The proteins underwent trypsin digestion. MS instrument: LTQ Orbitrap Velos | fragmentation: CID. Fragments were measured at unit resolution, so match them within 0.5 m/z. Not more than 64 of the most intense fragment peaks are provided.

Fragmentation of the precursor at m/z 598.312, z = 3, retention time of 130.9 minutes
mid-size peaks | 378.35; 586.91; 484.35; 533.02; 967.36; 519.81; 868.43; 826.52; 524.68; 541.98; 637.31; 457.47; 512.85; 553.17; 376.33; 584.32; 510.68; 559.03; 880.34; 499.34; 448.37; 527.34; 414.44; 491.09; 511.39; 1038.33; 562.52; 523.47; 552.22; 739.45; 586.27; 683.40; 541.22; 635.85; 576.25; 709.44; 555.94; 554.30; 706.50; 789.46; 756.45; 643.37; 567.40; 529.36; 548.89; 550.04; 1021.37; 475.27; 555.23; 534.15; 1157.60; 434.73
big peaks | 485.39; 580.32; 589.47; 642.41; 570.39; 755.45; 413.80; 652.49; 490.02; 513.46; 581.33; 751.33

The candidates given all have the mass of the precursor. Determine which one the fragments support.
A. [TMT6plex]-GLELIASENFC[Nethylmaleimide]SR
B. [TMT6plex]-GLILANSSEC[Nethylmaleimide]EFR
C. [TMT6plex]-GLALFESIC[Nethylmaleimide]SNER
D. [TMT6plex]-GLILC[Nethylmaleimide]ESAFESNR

A.

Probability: 99%
Interpreted peaks: {"y5^2+": 376.33, "b6^2+": 413.80, "b7-H2O^2+": 448.37, "b7^2+": 457.47, "y7-H2O^2+": 475.27, "y7^2+": 484.35, "b8-H2O^2+": 512.85, "y8^2+": 519.81, "b3": 529.36, "y9-H2O^2+": 567.40, "y9^2+": 576.25, "y4": 637.31, "b4": 642.41, "b10^2+": 652.49, "y5": 751.33, "b5": 755.45, "b5 isotope": 756.45, "b6": 826.52, "y6": 880.34, "y7": 967.36, "y8-NH3": 1021.37, "y8": 1038.33}